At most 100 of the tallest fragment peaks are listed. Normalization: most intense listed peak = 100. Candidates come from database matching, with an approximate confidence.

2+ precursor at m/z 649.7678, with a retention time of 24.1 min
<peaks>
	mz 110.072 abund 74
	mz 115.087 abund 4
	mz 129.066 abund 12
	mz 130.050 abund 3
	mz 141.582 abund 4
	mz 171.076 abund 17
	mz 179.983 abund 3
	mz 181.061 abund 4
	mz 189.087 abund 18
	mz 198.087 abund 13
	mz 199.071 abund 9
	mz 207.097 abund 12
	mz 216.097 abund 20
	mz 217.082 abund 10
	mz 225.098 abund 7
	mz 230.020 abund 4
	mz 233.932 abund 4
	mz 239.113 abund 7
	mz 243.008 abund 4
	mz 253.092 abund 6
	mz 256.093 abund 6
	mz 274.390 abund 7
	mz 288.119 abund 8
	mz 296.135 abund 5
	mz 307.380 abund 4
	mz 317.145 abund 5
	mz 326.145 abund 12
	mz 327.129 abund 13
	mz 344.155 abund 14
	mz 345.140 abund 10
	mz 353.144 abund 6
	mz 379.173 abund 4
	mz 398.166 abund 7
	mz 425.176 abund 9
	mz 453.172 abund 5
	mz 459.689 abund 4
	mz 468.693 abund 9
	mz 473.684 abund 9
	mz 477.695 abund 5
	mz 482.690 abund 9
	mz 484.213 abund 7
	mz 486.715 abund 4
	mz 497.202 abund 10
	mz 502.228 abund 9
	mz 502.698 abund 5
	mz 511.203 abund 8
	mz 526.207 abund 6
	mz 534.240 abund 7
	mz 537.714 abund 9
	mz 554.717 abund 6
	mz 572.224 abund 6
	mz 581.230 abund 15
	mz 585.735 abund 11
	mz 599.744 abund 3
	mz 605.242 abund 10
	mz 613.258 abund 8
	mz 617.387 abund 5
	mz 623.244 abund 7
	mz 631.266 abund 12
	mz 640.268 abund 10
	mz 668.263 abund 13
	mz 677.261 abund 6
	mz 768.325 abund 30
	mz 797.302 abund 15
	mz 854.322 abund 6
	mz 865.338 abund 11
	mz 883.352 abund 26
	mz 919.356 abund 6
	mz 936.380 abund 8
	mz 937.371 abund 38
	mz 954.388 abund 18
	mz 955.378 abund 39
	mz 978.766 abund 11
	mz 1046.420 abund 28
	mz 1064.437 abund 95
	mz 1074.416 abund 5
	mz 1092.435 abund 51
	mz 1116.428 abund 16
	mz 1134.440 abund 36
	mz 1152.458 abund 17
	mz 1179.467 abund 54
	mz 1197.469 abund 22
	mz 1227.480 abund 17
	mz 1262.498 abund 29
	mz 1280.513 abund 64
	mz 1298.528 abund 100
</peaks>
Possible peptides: {"AGSEADHEGTHST": "99%"}
Molecular formula: C50H75N17O24
Calculated monoisotopic mass: 1297.5171 Da
Precursor mass error: +3.0 ppm
Matched intensity: 71%
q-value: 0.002
Taxon: Homo sapiens
Precursor neutral mass: 1297.521 Da
Residues the ladder does not order: none
Fragment ions: 207.097 [y2]; 344.155 [y3]; 502.228 [y5]; 631.266 [y6]; 768.325 [y7]; 883.352 [y8]; 954.388 [y9]; 477.695 [y9++]; 585.735 [y11++]; 1227.480 [y12]; 129.066 [b2]; 216.097 [b3]; 345.140 [b4]; 668.263 [b7]; 797.302 [b8]; 854.322 [b9]; 955.378 [b10]; 1092.435 [b11]; 1179.467 [b12]; 189.087 [y2-H2O]; 326.145 [y3-H2O]; 484.213 [y5-H2O]; 613.258 [y6-H2O]; 865.338 [y8-H2O]; 936.380 [y9-H2O]; 468.693 [y9-H2O++]; 1152.458 [y11-H2O]; 605.242 [y12-H2O++]; 198.087 [b3-H2O]; 327.129 [b4-H2O]; 398.166 [b5-H2O]; 937.371 [b10-H2O]; 1074.416 [b11-H2O]; 537.714 [b11-H2O++]; 581.230 [b12-H2O++]; 317.145 [a4]; 640.268 [a7]; 1064.437 [a11]; 1298.528 [precursor]; 199.071 [int SE-H2O]; 217.082 [int SE]; 225.098 [int HS]; 239.113 [int TH]; 253.092 [int DH]; 288.119 [int SEA]; 296.135 [int GTH]; 425.176 [int HEGT]; 453.172 [int EADH]; 110.072 [imm H]

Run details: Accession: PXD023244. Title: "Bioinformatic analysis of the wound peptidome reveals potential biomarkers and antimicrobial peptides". The sample was taken from Homo sapiens. The study characterizes the low molecular weight peptidome of human wound fluids (sterile acute drainage fluid after mastectomy, and dressing fluid from non-infected and infected facial skin graft wounds) to find biomarkers and antimicrobial peptides. Wound fluid mixed with 8 M urea plus RapiGest, 30 kDa cut-off filtration, filtrate peptides analysed by C18 nanoLC-MS/MS on Orbitrap Fusion or Q Exactive HF-X, top-20 data-dependent acquisition, label free. Conditions of this sample: material: wound fluid; method: Q Exactive HF-X, label free, data-dependent acquisition. Protease: none.